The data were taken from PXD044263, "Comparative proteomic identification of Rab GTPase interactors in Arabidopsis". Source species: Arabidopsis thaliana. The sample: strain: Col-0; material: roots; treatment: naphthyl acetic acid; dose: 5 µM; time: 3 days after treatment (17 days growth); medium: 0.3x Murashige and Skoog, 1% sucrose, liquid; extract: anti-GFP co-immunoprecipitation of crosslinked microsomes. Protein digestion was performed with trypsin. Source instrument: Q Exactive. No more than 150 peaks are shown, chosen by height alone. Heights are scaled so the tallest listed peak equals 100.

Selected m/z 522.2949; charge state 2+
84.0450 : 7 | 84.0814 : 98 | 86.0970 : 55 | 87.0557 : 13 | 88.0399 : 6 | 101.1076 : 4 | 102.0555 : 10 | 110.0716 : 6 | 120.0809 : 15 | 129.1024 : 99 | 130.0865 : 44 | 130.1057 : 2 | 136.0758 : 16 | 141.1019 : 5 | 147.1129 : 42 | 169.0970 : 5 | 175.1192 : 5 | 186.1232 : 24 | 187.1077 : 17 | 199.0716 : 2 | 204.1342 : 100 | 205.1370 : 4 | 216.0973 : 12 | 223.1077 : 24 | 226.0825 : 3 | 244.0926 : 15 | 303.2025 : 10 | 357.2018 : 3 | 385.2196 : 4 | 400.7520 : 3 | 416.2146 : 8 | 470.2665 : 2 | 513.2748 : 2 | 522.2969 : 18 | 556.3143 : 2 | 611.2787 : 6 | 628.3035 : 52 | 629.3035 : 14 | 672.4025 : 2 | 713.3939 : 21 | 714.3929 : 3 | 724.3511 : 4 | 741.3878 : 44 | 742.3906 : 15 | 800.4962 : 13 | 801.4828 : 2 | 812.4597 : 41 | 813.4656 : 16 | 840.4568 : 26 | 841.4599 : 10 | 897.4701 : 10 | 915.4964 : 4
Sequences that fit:
1. NELRDLVGK, probability 99%
PTMs: none
Bonds covered: 6 of 8
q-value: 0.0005
Stretches of unproven order: N1-E2, L3-R4
Identified fragments:
  84.0450 immonium E-H2O
  84.0814 immonium K-NH3
  86.0970 immonium L/I
  87.0557 a1
  88.0399 immonium D
  101.1076 immonium K
  102.0555 immonium E
  129.1024 y1-H2O
  130.0865 y1-NH3
  130.1057 y1-H2O 13C
  147.1129 y1
  186.1232 y2-H2O
  187.1077 y2-NH3
  204.1342 y2
  205.1370 y2 13C
  216.0973 a2
  226.0825 b2-H2O
  244.0926 b2
  303.2025 y3
  385.2196 int. LRD
  400.7520 y7++
  513.2748 b4
  522.2969 p++
  611.2787 b5-NH3
  628.3035 b5
  629.3035 b5 13C
  713.3939 a6
  714.3929 a6 13C
  741.3878 b6
  742.3906 b6 13C
  800.4962 y7
  812.4597 a7
  813.4656 a7 13C
  840.4568 b7
  841.4599 b7 13C
  897.4701 b8